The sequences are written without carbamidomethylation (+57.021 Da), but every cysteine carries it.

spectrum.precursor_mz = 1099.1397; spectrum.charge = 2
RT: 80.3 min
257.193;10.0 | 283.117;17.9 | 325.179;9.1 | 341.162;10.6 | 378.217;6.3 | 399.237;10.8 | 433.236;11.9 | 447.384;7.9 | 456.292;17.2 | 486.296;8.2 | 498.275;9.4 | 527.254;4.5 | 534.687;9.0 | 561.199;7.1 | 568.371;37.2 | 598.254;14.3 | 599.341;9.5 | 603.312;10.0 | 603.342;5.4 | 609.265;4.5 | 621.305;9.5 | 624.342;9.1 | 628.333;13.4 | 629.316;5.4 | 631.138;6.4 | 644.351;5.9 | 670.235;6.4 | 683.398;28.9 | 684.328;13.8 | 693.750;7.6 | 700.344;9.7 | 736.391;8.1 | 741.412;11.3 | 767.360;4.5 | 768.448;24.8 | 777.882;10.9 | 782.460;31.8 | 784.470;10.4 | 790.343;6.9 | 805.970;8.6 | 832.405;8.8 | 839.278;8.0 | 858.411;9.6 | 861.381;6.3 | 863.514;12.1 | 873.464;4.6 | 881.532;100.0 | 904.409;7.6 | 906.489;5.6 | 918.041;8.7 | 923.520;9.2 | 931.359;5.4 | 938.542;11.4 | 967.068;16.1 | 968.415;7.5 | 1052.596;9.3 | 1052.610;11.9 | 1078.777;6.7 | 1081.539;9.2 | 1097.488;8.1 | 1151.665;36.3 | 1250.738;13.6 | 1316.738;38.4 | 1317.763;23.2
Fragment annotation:
736.391 y7+
906.489 y9+ +GI
1316.738 y13+
568.371 b5+
683.398 b6+ +D
782.460 b7+ +V
881.532 b8+ +V
863.514 b8-H2O+
Candidate sequences:
1. DLLLLDVVPLSLGIETLGAVF	90%
Chemical formula: C104H173N21O30 | Precursor mass error: -0.4 ppm | Intensity explained: 31% | Neutral mass: 2196.265 Da | Order taken from the database: D1-L5, P9-L12, G13-I14, E15-F21

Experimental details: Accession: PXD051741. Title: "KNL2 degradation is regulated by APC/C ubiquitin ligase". The origin of the sample is Arabidopsis thaliana. The sample: extract: IgG bead affinity purification, in-gel tryptic digest. Cleaved with trypsin. Run on maXis.